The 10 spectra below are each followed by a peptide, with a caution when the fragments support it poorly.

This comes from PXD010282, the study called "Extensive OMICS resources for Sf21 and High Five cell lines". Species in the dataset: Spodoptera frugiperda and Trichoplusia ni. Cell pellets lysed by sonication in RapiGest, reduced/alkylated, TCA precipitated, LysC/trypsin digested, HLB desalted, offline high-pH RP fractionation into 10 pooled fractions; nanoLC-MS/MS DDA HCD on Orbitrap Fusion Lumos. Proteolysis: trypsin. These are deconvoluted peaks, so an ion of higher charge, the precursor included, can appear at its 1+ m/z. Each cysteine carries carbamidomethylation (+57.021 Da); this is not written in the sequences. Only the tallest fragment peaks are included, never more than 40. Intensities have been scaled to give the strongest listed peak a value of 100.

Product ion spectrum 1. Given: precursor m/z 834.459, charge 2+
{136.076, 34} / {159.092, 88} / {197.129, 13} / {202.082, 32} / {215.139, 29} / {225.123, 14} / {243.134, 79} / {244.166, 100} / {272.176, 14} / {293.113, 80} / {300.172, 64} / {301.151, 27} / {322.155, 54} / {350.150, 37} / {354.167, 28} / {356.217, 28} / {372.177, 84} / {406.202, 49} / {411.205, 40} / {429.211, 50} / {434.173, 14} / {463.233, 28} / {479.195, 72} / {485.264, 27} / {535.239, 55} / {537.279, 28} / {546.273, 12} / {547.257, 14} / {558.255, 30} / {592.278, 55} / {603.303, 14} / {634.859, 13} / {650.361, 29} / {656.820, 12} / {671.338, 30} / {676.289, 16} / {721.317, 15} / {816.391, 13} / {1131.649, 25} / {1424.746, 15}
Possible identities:
- SNVVHLVQFALTDPK (prob. 0.90)
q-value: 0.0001 | Protein's organism: Trichoplusia ni | Residues whose order the peaks leave open: S1-N2, V7-D13, P14-K15
Fragment annotation:
{136.076, 34} = ? / {159.092, 88} = ? / {197.129, 13} = ? / {202.082, 32} = b2 / {215.139, 29} = ? / {225.123, 14} = ? / {243.134, 79} = ? / {244.166, 100} = y2 / {272.176, 14} = ? / {293.113, 80} = ? / {300.172, 64} = ? / {301.151, 27} = b3 / {322.155, 54} = ? / {350.150, 37} = ? / {354.167, 28} = ? / {356.217, 28} = ? / {372.177, 84} = ? / {406.202, 49} = ? / {411.205, 40} = ? / {429.211, 50} = ? / {434.173, 14} = ? / {463.233, 28} = ? / {479.195, 72} = ? / {485.264, 27} = ? / {535.239, 55} = ? / {537.279, 28} = b5 / {546.273, 12} = ? / {547.257, 14} = ? / {558.255, 30} = ? / {592.278, 55} = ? / {603.303, 14} = ? / {634.859, 13} = y11 2+ / {650.361, 29} = b6 / {656.820, 12} = ? / {671.338, 30} = ? / {676.289, 16} = ? / {721.317, 15} = ? / {816.391, 13} = ? / {1131.649, 25} = y10 / {1424.746, 15} = b13

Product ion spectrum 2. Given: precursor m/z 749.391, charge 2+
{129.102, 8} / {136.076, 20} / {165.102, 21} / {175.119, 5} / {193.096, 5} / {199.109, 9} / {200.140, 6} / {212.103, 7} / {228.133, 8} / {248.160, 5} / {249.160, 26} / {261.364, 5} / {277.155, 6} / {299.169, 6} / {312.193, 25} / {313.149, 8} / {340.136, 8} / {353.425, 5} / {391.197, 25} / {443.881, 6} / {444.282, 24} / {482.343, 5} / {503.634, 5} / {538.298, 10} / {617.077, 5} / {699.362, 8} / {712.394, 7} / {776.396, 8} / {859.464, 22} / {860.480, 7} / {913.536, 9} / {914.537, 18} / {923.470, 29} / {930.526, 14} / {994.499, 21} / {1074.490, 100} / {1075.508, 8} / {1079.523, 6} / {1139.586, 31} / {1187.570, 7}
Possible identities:
- YINLAFGGM[Oxidation]APVTK (prob. 0.99)
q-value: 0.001 | Protein's organism: Trichoplusia ni | Residues whose order the peaks leave open: Y1-I2, G7-A10, P11-V12, T13-K14
Fragment annotation:
{129.102, 8} = y1-H2O / {136.076, 20} = immonium Y / {165.102, 21} = ? / {175.119, 5} = ? / {193.096, 5} = ? / {199.109, 9} = ? / {200.140, 6} = ? / {212.103, 7} = ? / {228.133, 8} = ? / {248.160, 5} = y2 / {249.160, 26} = a2 / {261.364, 5} = ? / {277.155, 6} = b2 / {299.169, 6} = internal NLA / {312.193, 25} = ? / {313.149, 8} = ? / {340.136, 8} = ? / {353.425, 5} = ? / {391.197, 25} = b3 / {443.881, 6} = ? / {444.282, 24} = y4 / {482.343, 5} = ? / {503.634, 5} = ? / {538.298, 10} = ? / {617.077, 5} = ? / {699.362, 8} = ? / {712.394, 7} = y8-CH4SO / {776.396, 8} = y8 / {859.464, 22} = y9-CH4SO / {860.480, 7} = ? / {913.536, 9} = ? / {914.537, 18} = ? / {923.470, 29} = y9 / {930.526, 14} = ? / {994.499, 21} = y10 / {1074.490, 100} = ? / {1075.508, 8} = ? / {1079.523, 6} = ? / {1139.586, 31} = ? / {1187.570, 7} = ?

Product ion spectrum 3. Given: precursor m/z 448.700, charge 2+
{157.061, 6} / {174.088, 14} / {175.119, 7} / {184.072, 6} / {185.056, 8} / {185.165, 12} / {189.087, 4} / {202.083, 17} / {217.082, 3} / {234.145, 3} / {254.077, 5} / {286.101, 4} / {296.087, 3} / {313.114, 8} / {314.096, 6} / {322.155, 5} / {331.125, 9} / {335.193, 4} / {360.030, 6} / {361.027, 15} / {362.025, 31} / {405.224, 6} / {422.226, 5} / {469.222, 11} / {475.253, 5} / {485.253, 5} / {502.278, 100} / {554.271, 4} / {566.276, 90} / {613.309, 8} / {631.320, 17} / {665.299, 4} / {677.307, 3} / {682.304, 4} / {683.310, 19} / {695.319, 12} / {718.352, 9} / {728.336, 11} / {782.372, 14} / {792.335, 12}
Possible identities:
- NSEPFM[Oxidation]R (prob. 0.99)
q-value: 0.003 | Residues whose order the peaks leave open: N1-S2
Fragment annotation:
{157.061, 6} = ? / {174.088, 14} = a2 / {175.119, 7} = y1 / {184.072, 6} = b2-H2O / {185.056, 8} = b2-NH3 / {185.165, 12} = ? / {189.087, 4} = ? / {202.083, 17} = b2 / {217.082, 3} = ? / {234.145, 3} = ? / {254.077, 5} = ? / {286.101, 4} = ? / {296.087, 3} = ? / {313.114, 8} = b3-H2O / {314.096, 6} = b3-NH3 / {322.155, 5} = y2 / {331.125, 9} = b3 / {335.193, 4} = ? / {360.030, 6} = ? / {361.027, 15} = ? / {362.025, 31} = ? / {405.224, 6} = y3-CH4SO / {422.226, 5} = ? / {469.222, 11} = y3 / {475.253, 5} = ? / {485.253, 5} = ? / {502.278, 100} = y4-CH4SO / {554.271, 4} = ? / {566.276, 90} = y4 / {613.309, 8} = ? / {631.320, 17} = y5-CH4SO / {665.299, 4} = ? / {677.307, 3} = y5-H2O / {682.304, 4} = ? / {683.310, 19} = ? / {695.319, 12} = y5 / {718.352, 9} = y6-CH4SO / {728.336, 11} = ? / {782.372, 14} = ? / {792.335, 12} = ?

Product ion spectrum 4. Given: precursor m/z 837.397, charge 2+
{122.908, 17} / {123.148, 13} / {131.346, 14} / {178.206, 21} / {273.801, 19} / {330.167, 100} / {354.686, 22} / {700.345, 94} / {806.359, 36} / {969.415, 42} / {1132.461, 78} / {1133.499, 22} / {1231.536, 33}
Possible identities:
- LTDIVYYGNEGMNGK (prob. 0.90)
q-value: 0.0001 | Protein's organism: Trichoplusia ni | Residues whose order the peaks leave open: L1-D3, G8-K15
Fragment annotation:
{122.908, 17} = ? / {123.148, 13} = ? / {131.346, 14} = ? / {178.206, 21} = ? / {273.801, 19} = ? / {330.167, 100} = b3 / {354.686, 22} = ? / {700.345, 94} = ? / {806.359, 36} = y8 / {969.415, 42} = y9 / {1132.461, 78} = y10 / {1133.499, 22} = ? / {1231.536, 33} = y11

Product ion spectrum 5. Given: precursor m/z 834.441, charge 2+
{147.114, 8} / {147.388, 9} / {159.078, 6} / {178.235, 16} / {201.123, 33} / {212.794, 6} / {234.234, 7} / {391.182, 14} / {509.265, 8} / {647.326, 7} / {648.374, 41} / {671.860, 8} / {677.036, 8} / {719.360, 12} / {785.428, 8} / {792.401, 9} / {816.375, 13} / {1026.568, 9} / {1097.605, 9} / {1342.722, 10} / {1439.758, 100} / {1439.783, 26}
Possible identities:
- DIPGSTALQHPQLYK (prob. 0.99)
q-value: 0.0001 | Protein's organism: Trichoplusia ni | Residues whose order the peaks leave open: D1-I2, G4-T6, L8-Q9, P11-Y14
Fragment annotation:
{147.114, 8} = y1 / {147.388, 9} = ? / {159.078, 6} = ? / {178.235, 16} = ? / {201.123, 33} = a2 / {212.794, 6} = ? / {234.234, 7} = ? / {391.182, 14} = ? / {509.265, 8} = ? / {647.326, 7} = ? / {648.374, 41} = y5 / {671.860, 8} = y12 2+ / {677.036, 8} = ? / {719.360, 12} = ? / {785.428, 8} = y6 / {792.401, 9} = ? / {816.375, 13} = ? / {1026.568, 9} = y8 / {1097.605, 9} = y9 / {1342.722, 10} = y12 / {1439.758, 100} = y13 / {1439.783, 26} = ?

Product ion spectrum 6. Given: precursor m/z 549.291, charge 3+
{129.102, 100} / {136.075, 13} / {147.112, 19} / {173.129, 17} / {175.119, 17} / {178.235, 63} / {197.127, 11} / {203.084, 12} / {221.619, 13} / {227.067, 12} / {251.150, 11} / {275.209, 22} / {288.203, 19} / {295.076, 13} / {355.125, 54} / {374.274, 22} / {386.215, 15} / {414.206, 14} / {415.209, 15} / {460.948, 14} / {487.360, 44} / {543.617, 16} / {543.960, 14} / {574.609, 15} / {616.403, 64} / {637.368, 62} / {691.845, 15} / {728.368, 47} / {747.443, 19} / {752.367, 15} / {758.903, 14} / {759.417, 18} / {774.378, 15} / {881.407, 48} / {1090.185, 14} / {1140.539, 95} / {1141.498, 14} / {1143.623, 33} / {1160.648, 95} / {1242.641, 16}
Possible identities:
- EDQIRQEMEIVKK (prob. 0.99)
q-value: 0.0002 | Residues whose order the peaks leave open: D2-Q3, R5-E7
Fragment annotation:
{129.102, 100} = y1-H2O / {136.075, 13} = ? / {147.112, 19} = y1 / {173.129, 17} = ? / {175.119, 17} = ? / {178.235, 63} = ? / {197.127, 11} = ? / {203.084, 12} = ? / {221.619, 13} = ? / {227.067, 12} = b2-H2O / {251.150, 11} = ? / {275.209, 22} = y2 / {288.203, 19} = ? / {295.076, 13} = ? / {355.125, 54} = b3-H2O / {374.274, 22} = y3 / {386.215, 15} = ? / {414.206, 14} = internal RQE / {415.209, 15} = ? / {460.948, 14} = ? / {487.360, 44} = y4 / {543.617, 16} = p-NH3 3+ / {543.960, 14} = ? / {574.609, 15} = ? / {616.403, 64} = y5 / {637.368, 62} = y10 2+ / {691.845, 15} = ? / {728.368, 47} = ? / {747.443, 19} = y6 / {752.367, 15} = b6-H2O / {758.903, 14} = y12 2+ / {759.417, 18} = ? / {774.378, 15} = ? / {881.407, 48} = b7-H2O / {1090.185, 14} = ? / {1140.539, 95} = ? / {1141.498, 14} = b9-H2O / {1143.623, 33} = y9-NH3 / {1160.648, 95} = y9 / {1242.641, 16} = ?

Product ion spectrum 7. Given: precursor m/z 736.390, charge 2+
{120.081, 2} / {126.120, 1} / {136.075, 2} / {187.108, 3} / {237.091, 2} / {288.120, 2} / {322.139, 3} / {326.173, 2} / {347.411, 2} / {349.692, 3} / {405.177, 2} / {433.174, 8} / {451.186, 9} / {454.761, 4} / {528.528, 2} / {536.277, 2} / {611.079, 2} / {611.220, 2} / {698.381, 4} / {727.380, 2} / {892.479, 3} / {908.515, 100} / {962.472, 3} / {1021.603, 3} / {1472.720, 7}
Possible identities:
- YGTEIPIHILCR (prob. 0.90)
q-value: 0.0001 | Protein's organism: Trichoplusia ni | Residues whose order the peaks leave open: Y1-T3, P6-I7, H8-R12
Fragment annotation:
{120.081, 2} = ? / {126.120, 1} = ? / {136.075, 2} = immonium Y / {187.108, 3} = ? / {237.091, 2} = ? / {288.120, 2} = internal GTE / {322.139, 3} = b3 / {326.173, 2} = ? / {347.411, 2} = ? / {349.692, 3} = ? / {405.177, 2} = ? / {433.174, 8} = b4-H2O / {451.186, 9} = b4 / {454.761, 4} = y7 2+ / {528.528, 2} = ? / {536.277, 2} = ? / {611.079, 2} = ? / {611.220, 2} = ? / {698.381, 4} = y5 / {727.380, 2} = p-H2O 2+ / {892.479, 3} = ? / {908.515, 100} = y7 / {962.472, 3} = ? / {1021.603, 3} = y8 / {1472.720, 7} = ?

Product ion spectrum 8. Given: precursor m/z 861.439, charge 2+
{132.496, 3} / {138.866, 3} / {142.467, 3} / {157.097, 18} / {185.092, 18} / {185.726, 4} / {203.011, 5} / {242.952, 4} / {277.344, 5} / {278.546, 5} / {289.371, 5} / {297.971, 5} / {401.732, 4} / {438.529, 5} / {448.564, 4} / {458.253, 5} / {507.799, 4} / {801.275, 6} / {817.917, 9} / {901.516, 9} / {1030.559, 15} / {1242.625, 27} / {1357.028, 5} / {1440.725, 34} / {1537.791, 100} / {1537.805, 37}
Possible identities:
- SPPPTPDEPAASVTTVR (prob. 0.90)
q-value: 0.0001 | Residues whose order the peaks leave open: P4-T5, P6-D7, P9-R17
Fragment annotation:
{132.496, 3} = ? / {138.866, 3} = ? / {142.467, 3} = ? / {157.097, 18} = a2 / {185.092, 18} = b2 / {185.726, 4} = ? / {203.011, 5} = ? / {242.952, 4} = ? / {277.344, 5} = ? / {278.546, 5} = ? / {289.371, 5} = ? / {297.971, 5} = ? / {401.732, 4} = ? / {438.529, 5} = ? / {448.564, 4} = ? / {458.253, 5} = ? / {507.799, 4} = ? / {801.275, 6} = ? / {817.917, 9} = y16 2+ / {901.516, 9} = y9 / {1030.559, 15} = y10 / {1242.625, 27} = y12 / {1357.028, 5} = ? / {1440.725, 34} = y14 / {1537.791, 100} = y15 / {1537.805, 37} = ?

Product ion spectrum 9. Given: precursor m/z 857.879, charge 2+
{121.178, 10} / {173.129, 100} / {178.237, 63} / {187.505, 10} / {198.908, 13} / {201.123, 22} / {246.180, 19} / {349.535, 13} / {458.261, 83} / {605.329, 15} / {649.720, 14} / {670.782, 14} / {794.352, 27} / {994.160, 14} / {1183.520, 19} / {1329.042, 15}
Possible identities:
- SIDDTSNFDDFPDVK (prob. 0.90)
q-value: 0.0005 | Residues whose order the peaks leave open: S1-I2, D3-T5, S6-D10, P12-D13, V14-K15
Fragment annotation:
{121.178, 10} = ? / {173.129, 100} = a2 / {178.237, 63} = ? / {187.505, 10} = ? / {198.908, 13} = ? / {201.123, 22} = b2 / {246.180, 19} = y2 / {349.535, 13} = ? / {458.261, 83} = y4 / {605.329, 15} = y5 / {649.720, 14} = ? / {670.782, 14} = ? / {794.352, 27} = ? / {994.160, 14} = ? / {1183.520, 19} = y10 / {1329.042, 15} = ?

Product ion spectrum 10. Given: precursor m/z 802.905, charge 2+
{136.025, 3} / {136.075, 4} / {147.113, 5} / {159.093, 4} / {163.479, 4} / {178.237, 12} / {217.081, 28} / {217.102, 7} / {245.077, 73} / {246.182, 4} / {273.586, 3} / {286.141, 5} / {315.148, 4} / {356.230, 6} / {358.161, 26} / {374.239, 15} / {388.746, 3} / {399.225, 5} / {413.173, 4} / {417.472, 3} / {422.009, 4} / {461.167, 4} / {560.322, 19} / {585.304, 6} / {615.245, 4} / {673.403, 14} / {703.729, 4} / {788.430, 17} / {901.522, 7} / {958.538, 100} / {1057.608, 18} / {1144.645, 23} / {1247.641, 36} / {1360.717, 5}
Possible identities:
- DEIKTSEVEIENAK (prob. 0.60)
Fragment annotation:
{136.025, 3} = ? / {136.075, 4} = ? / {147.113, 5} = y1 / {159.093, 4} = ? / {163.479, 4} = ? / {178.237, 12} = ? / {217.081, 28} = a2 / {217.102, 7} = ? / {245.077, 73} = b2 / {246.182, 4} = ? / {273.586, 3} = ? / {286.141, 5} = ? / {315.148, 4} = ? / {356.230, 6} = ? / {358.161, 26} = b3 / {374.239, 15} = ? / {388.746, 3} = ? / {399.225, 5} = ? / {413.173, 4} = ? / {417.472, 3} = ? / {422.009, 4} = ? / {461.167, 4} = ? / {560.322, 19} = ? / {585.304, 6} = ? / {615.245, 4} = ? / {673.403, 14} = ? / {703.729, 4} = ? / {788.430, 17} = ? / {901.522, 7} = ? / {958.538, 100} = ? / {1057.608, 18} = ? / {1144.645, 23} = ? / {1247.641, 36} = y11 / {1360.717, 5} = y12